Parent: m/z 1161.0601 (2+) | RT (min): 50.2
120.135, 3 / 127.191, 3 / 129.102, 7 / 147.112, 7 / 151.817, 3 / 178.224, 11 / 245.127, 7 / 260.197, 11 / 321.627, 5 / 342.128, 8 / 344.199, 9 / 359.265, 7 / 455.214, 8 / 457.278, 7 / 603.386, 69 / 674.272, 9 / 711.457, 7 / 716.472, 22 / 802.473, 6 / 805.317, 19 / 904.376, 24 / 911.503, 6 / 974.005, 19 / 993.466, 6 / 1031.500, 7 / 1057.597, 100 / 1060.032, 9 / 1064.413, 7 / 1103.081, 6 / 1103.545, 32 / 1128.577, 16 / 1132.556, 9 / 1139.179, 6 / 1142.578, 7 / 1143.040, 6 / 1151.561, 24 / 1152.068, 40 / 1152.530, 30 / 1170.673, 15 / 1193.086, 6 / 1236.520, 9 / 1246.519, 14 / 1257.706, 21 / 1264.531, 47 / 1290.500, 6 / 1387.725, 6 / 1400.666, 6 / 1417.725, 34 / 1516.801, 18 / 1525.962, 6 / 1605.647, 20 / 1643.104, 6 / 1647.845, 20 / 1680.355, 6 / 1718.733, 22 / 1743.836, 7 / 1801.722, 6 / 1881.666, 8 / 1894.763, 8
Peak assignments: 129.102 is y1-H2O; 147.112 is y1; 245.127 is internal PF; 260.197 is y2; 342.128 is internal PED; 344.199 is internal PFV; 359.265 is y3; 455.214 is internal IPED; 457.278 is internal IPFV; 603.386 is y5; 674.272 is b7; 716.472 is y6; 805.317 is b8; 904.376 is b9; 974.005 is y17 2+; 1057.597 is y9; 1060.032 is y19 2+; 1064.413 is b10; 1103.545 is y20 2+; 1152.068 is precursor-H2O 2+; 1170.673 is y10; 1246.519 is b12-H2O; 1257.706 is y11; 1264.531 is b12; 1417.725 is y12; 1516.801 is y13; 1605.647 is b15; 1647.845 is y14; 1718.733 is b16
Best match: DSGDNGKMVC[+57.0215]SIPEDIPFVLK
Posterior probability: 0.99
Mass error: -1.0 ppm
Matched intensity: 73%
Bonds covered: 14 of 20
Order taken from the database: G3-D4, N5-K7, P13-D15, P17-F18

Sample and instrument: MS/MS fragmentation: HCD. The sample consists of synthetic peptides.